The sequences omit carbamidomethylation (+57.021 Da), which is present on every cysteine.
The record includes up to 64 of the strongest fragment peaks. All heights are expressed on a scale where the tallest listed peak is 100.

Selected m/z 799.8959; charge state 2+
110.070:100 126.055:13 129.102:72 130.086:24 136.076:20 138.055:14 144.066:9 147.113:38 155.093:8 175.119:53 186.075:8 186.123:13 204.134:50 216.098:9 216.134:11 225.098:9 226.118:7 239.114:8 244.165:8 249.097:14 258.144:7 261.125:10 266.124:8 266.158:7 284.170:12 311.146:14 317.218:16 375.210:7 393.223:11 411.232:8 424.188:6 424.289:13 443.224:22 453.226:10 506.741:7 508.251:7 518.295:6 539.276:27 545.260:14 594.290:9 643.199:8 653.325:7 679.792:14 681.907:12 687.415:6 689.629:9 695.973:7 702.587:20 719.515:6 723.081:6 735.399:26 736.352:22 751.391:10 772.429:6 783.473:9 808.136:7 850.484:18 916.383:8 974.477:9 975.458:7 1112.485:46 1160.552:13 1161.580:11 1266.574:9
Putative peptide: ISTHSVNNNNSNIGK
How sure: fairly high, 90%
Could also be: none
Mods: none | Chemical formula: C64H107N23O25 | Calculated mass: 1597.7808 Da | Mass error: -2.2 ppm | Intensity explained: 35% | Precursor neutral mass: 1597.777 Da | Residues whose order the peaks leave open: I1-H4, S5-V6, S11-N12
Matched peaks:
mz,ion
147.113,y1 +K
204.134,y2 +G
317.218,y3 +I
518.295,y5 +SN
974.477,y9
1160.552,y11 +SV
129.102,y1-H2O
130.086,y1-NH3
186.123,y2-H2O
508.251,b5-H2O
110.070,imm. H

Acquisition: Taxon: Schistosoma mansoni. The sample: material: male head; time: adult, 45 days after mouse infection; sex: male. Protein digestion was performed with trypsin.